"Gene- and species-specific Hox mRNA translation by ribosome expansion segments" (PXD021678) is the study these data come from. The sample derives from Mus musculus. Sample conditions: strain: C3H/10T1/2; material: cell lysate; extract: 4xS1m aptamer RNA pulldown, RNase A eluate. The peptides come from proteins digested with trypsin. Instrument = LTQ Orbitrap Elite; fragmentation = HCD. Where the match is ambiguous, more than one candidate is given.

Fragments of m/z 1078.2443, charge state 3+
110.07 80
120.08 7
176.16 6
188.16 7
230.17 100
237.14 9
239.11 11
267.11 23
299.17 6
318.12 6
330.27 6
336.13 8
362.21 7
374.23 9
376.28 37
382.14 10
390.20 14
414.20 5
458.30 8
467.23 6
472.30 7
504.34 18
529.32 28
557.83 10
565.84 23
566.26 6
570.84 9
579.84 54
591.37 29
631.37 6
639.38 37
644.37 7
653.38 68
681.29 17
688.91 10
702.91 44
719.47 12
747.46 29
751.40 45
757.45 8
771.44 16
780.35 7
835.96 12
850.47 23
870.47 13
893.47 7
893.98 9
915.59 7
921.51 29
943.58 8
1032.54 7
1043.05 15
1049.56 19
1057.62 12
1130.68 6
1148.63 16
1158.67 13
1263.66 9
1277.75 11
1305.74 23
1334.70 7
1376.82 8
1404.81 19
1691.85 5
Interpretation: (+229.16)-C(+57.02)K(+229.16)PVNTFVHES(+27.99)LADVQAVC(+57.02)SQK(+229.16) (strong)
Modifications: a TMT 6/10/11-plex tag on the N-terminus, carbamidomethylation on C1, a TMT 6/10/11-plex tag on K2, formylation on S11, carbamidomethylation on C19 and a TMT 6/10/11-plex tag on K22; Precursor mass error: +3.8 ppm; Share of listed intensity explained: 84%; Source protein: Ribonuclease pancreatic (RNASE1, P61823); Location: 66-87; Taxon: Bos taurus
Identified fragments: immonium H (110.07), immonium F (120.08), tag ion (230.17), internal-VH (237.14), internal-HE-28 (239.11), internal-HE (267.11), internal-VQA (299.17), a1 (362.21), b2^2+ (374.23), y1 (376.28), internal-HES(+27.99) (382.14), b1 (390.20), internal-ADVQ (414.20), b4^2+ (472.30), y2 (504.34), b5^2+ (529.32), b6-18^2+ (570.84), b6^2+ (579.84), y3 (591.37), b7-18^2+ (644.37), b7^2+ (653.38), b8^2+ (702.91), a2 (719.47), b2 (747.46), y4 (751.40), b9^2+ (771.44), b10^2+ (835.96), y5 (850.47), b11^2+ (893.47), b11^2+ M+1 (893.98), a4 (915.59), y6 (921.51), b4 (943.58), y7-17 (1032.54), b14^2+ (1043.05), y7 (1049.56), b5 (1057.62), a6 (1130.68), y8 (1148.63), b6 (1158.67), y9 (1263.66), a7 (1277.75), b7 (1305.74), y10 (1334.70), a8 (1376.82), b8 (1404.81), y13 (1691.85)